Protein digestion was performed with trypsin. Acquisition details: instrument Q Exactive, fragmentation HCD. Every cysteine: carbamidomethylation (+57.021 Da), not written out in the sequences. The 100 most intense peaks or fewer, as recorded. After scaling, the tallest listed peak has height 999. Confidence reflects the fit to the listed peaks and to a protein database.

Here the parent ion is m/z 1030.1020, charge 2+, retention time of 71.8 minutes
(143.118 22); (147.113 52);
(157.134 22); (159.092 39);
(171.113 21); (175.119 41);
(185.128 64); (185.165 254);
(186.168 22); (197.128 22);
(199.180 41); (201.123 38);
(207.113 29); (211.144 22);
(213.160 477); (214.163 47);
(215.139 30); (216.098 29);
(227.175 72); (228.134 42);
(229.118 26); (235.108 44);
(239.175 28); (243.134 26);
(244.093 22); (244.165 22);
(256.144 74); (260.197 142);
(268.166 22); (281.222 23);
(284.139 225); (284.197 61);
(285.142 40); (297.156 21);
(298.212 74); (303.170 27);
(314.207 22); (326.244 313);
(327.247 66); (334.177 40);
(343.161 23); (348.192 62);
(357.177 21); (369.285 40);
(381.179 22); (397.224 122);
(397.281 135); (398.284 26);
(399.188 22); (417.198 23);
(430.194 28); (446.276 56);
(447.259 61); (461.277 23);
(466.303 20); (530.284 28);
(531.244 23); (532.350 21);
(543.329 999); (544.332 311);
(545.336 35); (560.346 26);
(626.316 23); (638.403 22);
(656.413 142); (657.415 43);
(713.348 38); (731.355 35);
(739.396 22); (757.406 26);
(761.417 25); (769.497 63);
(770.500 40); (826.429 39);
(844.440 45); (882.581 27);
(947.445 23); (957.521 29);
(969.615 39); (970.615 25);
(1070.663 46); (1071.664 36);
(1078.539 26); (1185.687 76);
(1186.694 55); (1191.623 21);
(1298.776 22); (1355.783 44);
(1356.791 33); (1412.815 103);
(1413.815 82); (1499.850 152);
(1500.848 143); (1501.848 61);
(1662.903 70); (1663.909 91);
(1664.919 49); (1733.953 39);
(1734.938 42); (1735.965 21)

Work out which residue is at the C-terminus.
Lysine (K).

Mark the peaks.
147.113 = y1+ +K, 260.197 = y2+ +L, 446.276 = y3+ +W, 543.329 = y4+ +P, 656.413 = y5+ +I, 769.497 = y6+ +I, 882.581 = y7+ +I, 969.615 = y8+ +S, 1070.663 = y9+ +T, 1185.687 = y10+ +D, 1298.776 = y11+ +L, 1355.783 = y12+ +G, 1412.815 = y13+ +G, 1499.850 = y14+ +S, 1662.903 = y15+ +Y, 1733.953 = y16+ +A, 213.160 = b2+ +VI, 326.244 = b3+ +L, 397.281 = b4+ +A, 560.346 = b5+ +Y, 761.417 = b8+ +SGG, 185.165 = a2+, 369.285 = a4+, 532.350 = a5+, 143.118 = int. GL-CO, 157.134 = int. LA-CO, 171.113 = int. GL, 185.128 = int. LA, 199.180 = int. IL-CO, 201.123 = int. SI, 207.113 = int. AY-CO, 211.144 = int. IP, 227.175 = int. IL, 228.134 = int. GGL, 229.118 = int. LD, 235.108 = int. AY, 256.144 = int. PW-CO, 284.139 = int. PW, 298.212 = int. ILA, 314.207 = int. SII, 343.161 = int. GGLD, 348.192 = int. LAY, 397.224 = int. IPW, 417.198 = int. LDTS, 461.277 = int. ILAY, 159.092 = imm. W, 186.168 = a2+ isotope, 214.163 = b2+ isotope, 285.142 = int. PW isotope, 327.247 = b3+ isotope, 398.284 = b4+ isotope, 544.332 = y4+ isotope, 545.336 = y4+ 2nd isotope, 657.415 = y5+ isotope, 770.500 = y6+ isotope, 970.615 = y8+ isotope, 1071.664 = y9+ isotope, 1186.694 = y10+ isotope, 1356.791 = y12+ isotope, 1413.815 = y13+ isotope, 1500.848 = y14+ isotope, 1501.848 = y14+ 2nd isotope, 1663.909 = y15+ isotope, 1664.919 = y15+ 2nd isotope

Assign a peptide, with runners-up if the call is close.
VILAYSGGLDTSIIIPWLK - almost certain